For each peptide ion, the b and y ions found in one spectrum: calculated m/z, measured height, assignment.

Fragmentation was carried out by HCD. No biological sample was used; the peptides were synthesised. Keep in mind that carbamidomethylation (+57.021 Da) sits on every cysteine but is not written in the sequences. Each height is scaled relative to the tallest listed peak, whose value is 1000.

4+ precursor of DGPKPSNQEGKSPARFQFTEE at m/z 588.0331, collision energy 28
148.060(1000) "y1"
734.691(870) "b20^3"
691.676(560) "b19^3"
657.994(390) "b18^3"
608.971(350) "b17^3"
696.331(140) "b7"
613.294(120) "b12^2"
277.103(70) "y2"
953.432(70) "b9"
412.698(60) "b8^2"
569.778(60) "b11^2"
566.285(50) "b16^3"
912.953(50) "b17^2"
517.262(40) "b15^3"
1010.454(40) "b10"
398.203(30) "b4"
726.359(30) "y19^3"
986.487(30) "b18^2"
1027.484(30) "y8"
348.669(20) "b7^2"
378.151(20) "y3"
477.220(20) "b9^2"

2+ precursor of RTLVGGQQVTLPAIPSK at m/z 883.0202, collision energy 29
331.198(1000) "y3"
1434.843(515) "b14"
1153.669(288) "b11"
612.372(167) "y6"
1321.759(151) "b13"
234.145(121) "y2"
147.113(106) "y1"
520.796(91) "b10^2"
1040.585(91) "b10"
444.282(61) "y4"
939.537(61) "b9"
625.864(45) "b12^2"
661.383(45) "b13^2"
577.338(30) "b11^2"
840.469(30) "b8"
420.738(15) "b8^2"
725.456(15) "y7"

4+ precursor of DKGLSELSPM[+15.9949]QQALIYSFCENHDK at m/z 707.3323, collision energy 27
666.301(1000) "y16^3"
830.425(561) "b8"
998.948(390) "y16^2"
600.243(378) "y9^2"
1036.415(354) "y8"
630.309(342) "b6"
743.393(329) "b7"
1199.479(329) "y9"
802.315(207) "y6"
748.846(195) "y12^2"
949.383(195) "y7"
695.312(183) "y17^3"
701.338(171) "b13^2"
656.785(159) "y10^2"
518.711(146) "y8^2"
713.327(134) "y11^2"
147.113(110) "y1"
950.422(110) "y15^2"
414.235(98) "b4"
475.195(98) "y7^2"
501.267(98) "b5"
876.904(98) "y14^2"
262.140(85) "y2"
415.716(85) "b8^2"
1312.563(85) "y10"
244.129(73) "b2"
642.284(73) "y5"
665.819(73) "b12^2"
399.199(61) "y3"
537.760(61) "b10^2"
812.875(61) "y13^2"
200.103(49) "y3^2"
401.661(49) "y6^2"
464.243(49) "b9^2"
513.242(49) "y4"
1013.004(49) "b18^2"
1042.464(49) "y17^2"
1074.514(49) "b10"
257.124(37) "y4^2"
1425.647(37) "y11"
372.200(24) "b7^2"
814.422(24) "b15^2"

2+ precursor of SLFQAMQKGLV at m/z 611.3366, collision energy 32
201.123(1000) "b2"
746.423(940) "y7"
991.503(920) "b9"
416.287(650) "y4"
675.386(470) "y6"
118.086(330) "y1"
544.345(270) "y5"
874.482(260) "y8"
231.170(240) "y2"
1021.550(230) "y9"
348.192(220) "b3"
547.287(210) "b5"
1104.587(160) "b10"
806.387(120) "b7"
476.250(100) "b4"
496.255(70) "b9^2"
678.328(70) "b6"
511.279(60) "y9^2"